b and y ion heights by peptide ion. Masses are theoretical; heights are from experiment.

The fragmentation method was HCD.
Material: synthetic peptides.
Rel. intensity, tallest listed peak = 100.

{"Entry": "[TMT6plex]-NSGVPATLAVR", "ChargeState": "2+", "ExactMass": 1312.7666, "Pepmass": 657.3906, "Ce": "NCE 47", "mzs": [175.1190, 274.1874, 344.2131, 345.2245, 431.2452, 458.3085, 488.2666, 587.3350, 630.3933, 684.3878, 727.4461, 755.4249, 826.5145, 856.4726, 883.5359, 969.5566, 970.5680], "intensities": [100, 9, 29, 12, 19, 5, 69, 85, 2, 2, 18, 13, 2, 10, 3, 1, 4], "ion": ["y(1)", "y(2)", "b(1)", "y(3)", "b(2)", "y(4)", "b(3)", "b(4)", "y(6)", "b(5)", "y(7)", "b(6)", "y(8)", "b(7)", "y(9)", "b(8)", "y(10)"]}

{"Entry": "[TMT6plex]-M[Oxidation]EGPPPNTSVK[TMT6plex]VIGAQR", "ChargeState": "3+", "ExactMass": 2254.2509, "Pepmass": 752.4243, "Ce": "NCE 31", "mzs": [175.1190, 303.1775, 374.2146, 377.2056, 431.2361, 500.8269, 506.2482, 544.3202, 550.3611, 563.2697, 593.8771, 643.3886, 644.4009, 660.3224, 701.4224, 749.9488, 798.4752, 806.9421, 847.0015, 856.4763, 875.5123, 913.0183, 940.0336, 941.5291, 977.0476, 1000.6465, 1041.0769, 1099.7148, 1156.5505, 1186.7469, 1287.7946, 1401.8375, 1498.8903, 1595.9431], "intensities": [54, 6, 3, 19, 28, 13, 36, 27, 11, 39, 17, 20, 25, 10, 7, 16, 37, 22, 65, 24, 100, 28, 45, 15, 8, 20, 29, 8, 3, 10, 4, 4, 10, 8], "ion": ["y(1)", "y(2)", "y(3)", "b(1)", "y(4)", "y(7)++", "b(2)", "y(5)", "y(8)++", "b(3)", "y(9)++", "y(6)", "y(10)++", "b(4)", "y(11)++", "y(12)++", "y(13)++", "b(11)++", "y(14)++", "b(12)++", "y(15)++", "b(13)++", "y(16)++", "b(14)++", "b(15)++", "y(7)", "b(16)++", "y(8)", "b(9)", "y(9)", "y(10)", "y(11)", "y(12)", "y(13)"]}

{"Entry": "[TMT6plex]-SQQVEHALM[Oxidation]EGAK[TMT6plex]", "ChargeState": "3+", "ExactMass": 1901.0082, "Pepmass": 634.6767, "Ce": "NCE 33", "mzs": [376.2757, 390.7098, 445.2608, 447.2518, 447.3128, 469.7483, 504.3343, 505.2668, 551.2999, 561.8089, 573.3194, 633.3769, 672.3878, 699.8479, 728.3586, 780.4123, 801.4304, 893.4964, 938.4893, 964.5335, 1009.5264], "intensities": [26, 5, 2, 2, 10, 100, 50, 86, 10, 31, 12, 40, 14, 10, 2, 19, 48, 12, 7, 5, 2], "ion": ["y(1)", "y(5)++", "b(2)", "y(6)++", "y(2)", "b(6)++", "y(3)", "b(7)++", "y(8)++", "b(8)++", "b(3)", "y(4)", "b(4)", "b(10)++", "b(11)++", "y(5)", "b(5)", "y(6)", "b(6)", "y(7)", "b(7)"]}

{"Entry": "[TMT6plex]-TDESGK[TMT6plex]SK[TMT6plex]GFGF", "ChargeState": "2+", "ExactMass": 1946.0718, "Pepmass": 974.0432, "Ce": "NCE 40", "mzs": [331.2179, 446.2448, 575.2874, 643.3871, 662.3195, 719.3409, 751.4244, 760.9480, 784.4555, 789.4587, 862.9929, 871.4875, 891.5037, 1076.5988, 1372.7990], "intensities": [27, 100, 35, 10, 16, 12, 22, 19, 28, 11, 15, 32, 20, 18, 13], "ion": ["b(1)", "b(2)", "b(3)", "y(8)++", "b(4)", "b(5)", "y(10)++", "b(8)++", "y(5)", "b(9)++", "b(10)++", "y(6)", "b(11)++", "b(6)", "y(9)"]}

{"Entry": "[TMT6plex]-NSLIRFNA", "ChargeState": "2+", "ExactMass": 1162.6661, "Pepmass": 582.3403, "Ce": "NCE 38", "mzs": [204.0979, 344.2131, 351.1663, 407.2608, 431.2452, 480.7950, 507.2674, 537.8165, 544.3292, 620.3515, 657.4133, 733.4355, 813.5144, 820.4676], "intensities": [13, 25, 6, 61, 34, 8, 8, 31, 100, 10, 44, 8, 3, 24], "ion": ["y(2)", "b(1)", "y(3)", "b(5)++", "b(2)", "b(6)++", "y(4)", "b(7)++", "b(3)", "y(5)", "b(4)", "y(6)", "b(5)", "y(7)"]}

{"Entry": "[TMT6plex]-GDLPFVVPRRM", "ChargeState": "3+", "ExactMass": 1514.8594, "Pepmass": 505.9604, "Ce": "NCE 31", "mzs": [280.1603, 329.6945, 402.2186, 501.2893, 515.3027, 557.8313, 559.3133, 605.8609, 615.3448, 658.3817, 757.4501, 759.4238, 858.4922, 957.5607], "intensities": [7, 5, 63, 21, 72, 100, 13, 6, 9, 6, 6, 64, 28, 5], "ion": ["y(4)++", "y(5)++", "b(2)", "y(8)++", "b(3)", "y(9)++", "y(4)", "b(9)++", "y(10)++", "y(5)", "y(6)", "b(5)", "b(6)", "b(7)"]}